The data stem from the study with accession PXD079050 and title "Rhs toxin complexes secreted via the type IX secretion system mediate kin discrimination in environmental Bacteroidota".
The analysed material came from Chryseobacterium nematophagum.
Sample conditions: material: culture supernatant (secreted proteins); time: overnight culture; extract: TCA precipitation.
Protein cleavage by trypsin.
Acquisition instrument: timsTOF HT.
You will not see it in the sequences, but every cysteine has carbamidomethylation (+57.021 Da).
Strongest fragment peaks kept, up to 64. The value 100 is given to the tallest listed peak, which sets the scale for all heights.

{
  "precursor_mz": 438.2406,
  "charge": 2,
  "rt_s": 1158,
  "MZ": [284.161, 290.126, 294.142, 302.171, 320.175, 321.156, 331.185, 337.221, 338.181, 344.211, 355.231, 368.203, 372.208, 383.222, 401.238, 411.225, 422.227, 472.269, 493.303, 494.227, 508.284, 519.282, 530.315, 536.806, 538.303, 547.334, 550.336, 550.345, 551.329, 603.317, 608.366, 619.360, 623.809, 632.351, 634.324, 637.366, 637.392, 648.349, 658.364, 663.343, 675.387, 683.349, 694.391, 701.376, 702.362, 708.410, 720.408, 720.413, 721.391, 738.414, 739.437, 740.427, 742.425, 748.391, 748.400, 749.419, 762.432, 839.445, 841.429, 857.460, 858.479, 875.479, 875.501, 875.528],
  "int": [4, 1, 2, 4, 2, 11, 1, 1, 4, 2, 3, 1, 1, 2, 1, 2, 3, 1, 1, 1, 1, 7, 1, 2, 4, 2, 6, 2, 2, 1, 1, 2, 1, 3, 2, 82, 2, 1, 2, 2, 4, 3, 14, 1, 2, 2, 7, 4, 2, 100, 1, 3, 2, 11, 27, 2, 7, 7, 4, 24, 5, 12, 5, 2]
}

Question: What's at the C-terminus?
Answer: R, that is, arginine.

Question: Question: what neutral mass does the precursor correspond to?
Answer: 874.467 Da, from (m/z − 1.00728) × 2.

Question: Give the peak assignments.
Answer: 338.181 = y(2) +YR, 550.336 = y(4) +LV, 637.366 = y(5) +S, 738.414 = y(6) +T, 538.303 = b(5), 321.156 = y(2)-17, 619.360 = y(5)-18, 720.408 = y(6)-18, 721.391 = y(6)-17, 683.349 = b(6)-18, 284.161 = int TSL-18, 302.171 = int TSL, 401.238 = int TSLV

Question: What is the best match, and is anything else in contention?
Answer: HTSLVYR
Chance of being right: 0.99

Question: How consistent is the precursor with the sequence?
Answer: The calculated m/z comes out at 438.2403, for an error of +0.6 ppm.

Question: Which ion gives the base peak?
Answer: Assignment for m/z 738.414: y(6), i.e. the last 6 residues (TSLVYR), charge 1+.

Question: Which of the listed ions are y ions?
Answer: y2, y4, y5 and y6.